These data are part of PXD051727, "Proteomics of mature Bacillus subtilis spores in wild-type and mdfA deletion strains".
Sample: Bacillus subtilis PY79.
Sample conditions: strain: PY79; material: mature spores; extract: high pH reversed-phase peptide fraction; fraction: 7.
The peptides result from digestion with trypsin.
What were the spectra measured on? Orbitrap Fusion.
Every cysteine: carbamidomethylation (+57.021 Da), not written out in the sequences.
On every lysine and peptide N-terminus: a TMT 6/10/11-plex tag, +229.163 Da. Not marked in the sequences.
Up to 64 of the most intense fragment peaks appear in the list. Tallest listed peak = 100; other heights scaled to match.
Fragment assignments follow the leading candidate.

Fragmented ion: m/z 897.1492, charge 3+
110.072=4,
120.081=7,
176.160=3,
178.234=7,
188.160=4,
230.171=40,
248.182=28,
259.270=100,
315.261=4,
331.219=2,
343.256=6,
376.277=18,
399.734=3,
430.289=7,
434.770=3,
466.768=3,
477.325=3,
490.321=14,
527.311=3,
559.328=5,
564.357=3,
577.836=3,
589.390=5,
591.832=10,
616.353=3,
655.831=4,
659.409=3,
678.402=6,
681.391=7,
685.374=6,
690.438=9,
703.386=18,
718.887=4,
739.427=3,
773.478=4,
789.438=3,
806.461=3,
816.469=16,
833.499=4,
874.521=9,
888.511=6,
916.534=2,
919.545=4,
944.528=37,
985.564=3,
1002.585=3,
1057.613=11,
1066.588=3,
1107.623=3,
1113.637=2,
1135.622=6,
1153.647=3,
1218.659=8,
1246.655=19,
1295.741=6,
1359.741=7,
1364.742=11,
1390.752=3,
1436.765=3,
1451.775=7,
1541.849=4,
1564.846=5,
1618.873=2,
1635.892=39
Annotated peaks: 120.081 (F immonium) | 230.171 (whole tag) | 376.277 (y1) | 477.325 (y2) | 564.357 (y3) | 655.831 (b7 2+) | 678.402 (y4) | 789.438 (y5-NH3) | 806.461 (y5) | 919.545 (y6) | 1153.647 (y8) | 1246.655 (b7-CH4SO) | 1359.741 (b8-CH4SO)
ID: KM[Oxidation]M[Oxidation]DANEIISFIQNSTK
Confidence: 90%
Other contenders: n/a
PTMs: oxidation on M2 and oxidation on M3; Chemical formula: C108[13C]12H200N25[15N]3O36S2; Precursor error: -6.6 ppm; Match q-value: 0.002; Protein's organism: Bacillus subtilis; Order not shown by the fragments: K1-E7, S10-F11
Probable co-eluting peptide: TVEGSLQIFTGM[Oxidation]IQTM[Oxidation]TVNK/3 at m/z 896.82, with 430.289 (b2) | 490.321 (y2) | 559.328 (b3) | 589.390 (y3) | 616.353 (b4) | 690.438 (y4) | 703.386 (b5) | 816.469 (b6) | 944.528 (b7) | 1057.613 (b8) | 1066.588 (y7)